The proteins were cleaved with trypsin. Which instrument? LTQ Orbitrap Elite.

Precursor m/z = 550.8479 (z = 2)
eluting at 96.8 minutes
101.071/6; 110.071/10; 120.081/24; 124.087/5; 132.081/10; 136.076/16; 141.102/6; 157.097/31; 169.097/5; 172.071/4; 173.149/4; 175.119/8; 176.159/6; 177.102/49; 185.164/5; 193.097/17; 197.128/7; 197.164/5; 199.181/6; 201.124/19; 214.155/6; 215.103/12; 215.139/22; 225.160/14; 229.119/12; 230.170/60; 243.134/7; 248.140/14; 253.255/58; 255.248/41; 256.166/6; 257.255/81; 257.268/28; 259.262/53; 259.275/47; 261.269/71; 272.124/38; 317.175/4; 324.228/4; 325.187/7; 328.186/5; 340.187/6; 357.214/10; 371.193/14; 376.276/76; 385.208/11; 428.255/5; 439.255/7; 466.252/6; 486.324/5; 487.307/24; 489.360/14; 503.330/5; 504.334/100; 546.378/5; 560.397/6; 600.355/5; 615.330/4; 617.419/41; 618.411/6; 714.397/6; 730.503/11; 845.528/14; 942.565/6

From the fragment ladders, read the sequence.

Taking the precursor at m/z 550.8479 with its charge of 2+, we get a neutral mass of 1099.681 Da.

For the y series, read from the C-terminus and start from water plus a proton (19.018):
y1 376.276: +357.258 = K(+229.16)
y2 504.334: +128.058 = Q
y3 617.419: +113.085 = L/I
y4 730.503: +113.084 = L/I
y5 845.528: +115.025 = D
Mass difference, last y ion to MH+: 255.16 = a mass that would fit R + V

The b ladder begins at 1.007 (a proton) and is read from the N-terminus:
b? 157.097: +156.090 = a mass that would fit R, or G + V
b? 256.166: +99.069 = V
b? 371.193: +115.027 = D

Sequence with mass gaps: [156.090 Da]VDLLQK[TMT6plex]. Read L as L or I.

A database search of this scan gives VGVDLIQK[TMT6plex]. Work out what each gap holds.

156.090: VG, 156.090 by calculation
Total: 1099.680 Da calculated, 1099.681 Da from the precursor.

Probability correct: 99%
Assigned peaks: 376.276: y1 +K[TMT6plex], 504.334: y2 +Q, 617.419: y3 +I, 730.503: y4 +L, 845.528: y5 +D, 157.097: b2 +VG, 256.166: b3 +V, 371.193: b4 +D, 486.324: y2-18, 487.307: y2-17, 272.124: GVD internal, 328.186: VDL internal, 385.208: GVDL internal, 101.071: Imm-Q, 230.170: whole tag